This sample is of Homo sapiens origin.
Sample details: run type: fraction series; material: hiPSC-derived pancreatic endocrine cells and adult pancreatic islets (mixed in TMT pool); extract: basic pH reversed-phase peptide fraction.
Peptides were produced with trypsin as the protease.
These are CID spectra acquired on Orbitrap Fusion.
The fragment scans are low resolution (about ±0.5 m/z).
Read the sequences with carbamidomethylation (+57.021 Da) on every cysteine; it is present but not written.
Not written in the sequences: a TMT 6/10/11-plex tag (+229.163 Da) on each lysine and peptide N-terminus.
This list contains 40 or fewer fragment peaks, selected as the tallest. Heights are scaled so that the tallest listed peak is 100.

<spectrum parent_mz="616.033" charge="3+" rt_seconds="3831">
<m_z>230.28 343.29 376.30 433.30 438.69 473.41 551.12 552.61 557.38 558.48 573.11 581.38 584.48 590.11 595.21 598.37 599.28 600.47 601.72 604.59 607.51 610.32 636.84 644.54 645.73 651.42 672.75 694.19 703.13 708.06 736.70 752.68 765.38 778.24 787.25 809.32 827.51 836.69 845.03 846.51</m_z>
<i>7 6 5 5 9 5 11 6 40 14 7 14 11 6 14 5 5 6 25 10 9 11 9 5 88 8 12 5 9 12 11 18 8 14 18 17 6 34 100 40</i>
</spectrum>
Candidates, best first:
1. LVDSVKENAGTVR, 99%
Chemical formula: C74[13C]8H142N20[15N]2O25 | Protein match: Protein pelota homolog (PELO, Q9BRX2) | Protein positions: 332-344 | Residues the ladder does not order: E7-N8
Peaks accounted for: 645.73 (y10²⁺), 557.38 (b3), 836.69 (b12²⁺), 601.72 (y9²⁺), 787.25 (b11²⁺), 752.68 (y12²⁺), 558.48 (b3 isotope), 672.75 (b8²⁺), 708.06 (b9²⁺), 551.12 (b6²⁺), 736.70 (b10²⁺), 610.32 (prec-H2O³⁺), 703.13 (y11²⁺), 827.51 (b12-H2O²⁺), 343.29 (b1), 552.61 (y8²⁺), 599.28 (y6-H2O), 644.54 (b4)